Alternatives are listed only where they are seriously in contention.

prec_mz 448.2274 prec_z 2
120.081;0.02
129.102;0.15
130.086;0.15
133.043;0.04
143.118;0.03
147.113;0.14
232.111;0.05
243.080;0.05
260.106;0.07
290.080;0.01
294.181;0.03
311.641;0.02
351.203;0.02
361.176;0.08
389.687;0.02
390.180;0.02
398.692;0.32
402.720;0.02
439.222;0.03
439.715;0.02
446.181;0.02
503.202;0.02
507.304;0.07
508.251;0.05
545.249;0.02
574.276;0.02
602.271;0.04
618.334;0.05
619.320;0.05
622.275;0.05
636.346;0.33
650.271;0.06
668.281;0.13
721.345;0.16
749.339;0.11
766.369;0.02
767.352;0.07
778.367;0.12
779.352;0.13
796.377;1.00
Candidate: VC[+57.0215]ERGFK
Reliability: confident, 99%
PTMs: carbamidomethylation on C2; Molecular formula: C38H62N12O11S; Calculated monoisotopic mass: 894.4382 Da; Matched intensity: 85%; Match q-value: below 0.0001; From protein: Transcriptional repressor CTCFL-like (LOC113503682, A0A7E5WLA4); Protein positions: 215-221; Precursor neutral mass: 894.440 Da; Order not fixed by the main ion series: none
Fragment assignments: imm F (120.081) | y1-H2O (129.102) | y1-NH3 (130.086) | imm C(cam) (133.043) | y1 (147.113) | a2 (232.111) | b2 (260.106) | internal C[+57.0215]E (290.080) | y2 (294.181) | y3 (351.203) | y6-H2O^2 (389.687) | y6-NH3^2 (390.180) | y6^2 (398.692) | precursor-H2O^2 (439.222) | precursor-NH3^2 (439.715) | internal C[+57.0215]ER (446.181) | internal C[+57.0215]ERG (503.202) | y4 (507.304) | b4 (545.249) | a5 (574.276) | b5 (602.271) | y5-H2O (618.334) | y5-NH3 (619.320) | y5 (636.346) | a6 (721.345) | b6 (749.339) | y6-H2O (778.367) | y6-NH3 (779.352) | y6 (796.377)

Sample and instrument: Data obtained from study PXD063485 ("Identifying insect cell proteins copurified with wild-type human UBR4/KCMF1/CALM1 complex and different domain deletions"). The sample is from Trichoplusia ni. Sample details: strain: High Five cells; material: purified recombinant human UBR4/KCMF1/CALM1 complex with copurified insect proteins; extract: HisTrap affinity and size-exclusion purification. Proteins were proteolysed with trypsin. The instrument in this experiment was Orbitrap Exploris 480; ions were fragmented by HCD.